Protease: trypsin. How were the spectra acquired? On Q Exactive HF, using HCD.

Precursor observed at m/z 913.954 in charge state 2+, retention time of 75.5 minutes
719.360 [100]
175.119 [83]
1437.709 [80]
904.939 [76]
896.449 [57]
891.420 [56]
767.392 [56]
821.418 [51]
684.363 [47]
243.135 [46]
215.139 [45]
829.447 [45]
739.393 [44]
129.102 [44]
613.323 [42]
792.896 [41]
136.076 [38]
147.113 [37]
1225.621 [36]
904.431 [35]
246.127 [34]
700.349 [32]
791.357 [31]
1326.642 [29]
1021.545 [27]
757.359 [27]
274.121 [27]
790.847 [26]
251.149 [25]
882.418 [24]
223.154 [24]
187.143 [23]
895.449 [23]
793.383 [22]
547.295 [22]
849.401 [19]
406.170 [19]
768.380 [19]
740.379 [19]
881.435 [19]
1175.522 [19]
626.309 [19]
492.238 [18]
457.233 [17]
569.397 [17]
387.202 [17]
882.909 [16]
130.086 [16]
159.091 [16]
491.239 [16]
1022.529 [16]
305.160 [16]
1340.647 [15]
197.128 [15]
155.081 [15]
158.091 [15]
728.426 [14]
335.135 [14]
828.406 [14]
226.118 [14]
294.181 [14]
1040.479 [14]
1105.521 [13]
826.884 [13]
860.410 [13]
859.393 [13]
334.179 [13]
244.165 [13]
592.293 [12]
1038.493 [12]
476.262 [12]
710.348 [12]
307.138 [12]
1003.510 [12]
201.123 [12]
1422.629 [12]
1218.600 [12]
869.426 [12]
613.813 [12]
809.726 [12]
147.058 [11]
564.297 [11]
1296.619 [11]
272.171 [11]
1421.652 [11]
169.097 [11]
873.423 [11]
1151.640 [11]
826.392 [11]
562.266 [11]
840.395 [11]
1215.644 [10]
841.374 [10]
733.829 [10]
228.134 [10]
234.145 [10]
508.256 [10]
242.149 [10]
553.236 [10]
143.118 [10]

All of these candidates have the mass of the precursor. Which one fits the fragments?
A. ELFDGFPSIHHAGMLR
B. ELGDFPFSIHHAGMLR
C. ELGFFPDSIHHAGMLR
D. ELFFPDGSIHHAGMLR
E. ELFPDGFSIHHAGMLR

ELFPDGFSIHHAGMLR, choice E. The number of matched b and y ions is 11 for A, 9 for B, 9 for C, 11 for D and 14 for E.

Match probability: 99%
Identified fragments: 158.091 [y1-NH3]; 175.119 [y1]; 215.139 [a2]; 243.135 [b2]; 476.262 [y4]; 547.295 [y5]; 613.323 [y11++]; 684.363 [y6]; 710.348 [y13-H2O++]; 719.360 [y13++]; 792.896 [y14++]; 821.418 [y7]; 826.884 [b15++]; 904.939 [prec-H2O++]; 1003.510 [y9-H2O]; 1021.545 [y9]; 1225.621 [y11]; 1340.647 [y12]; 1437.709 [y13]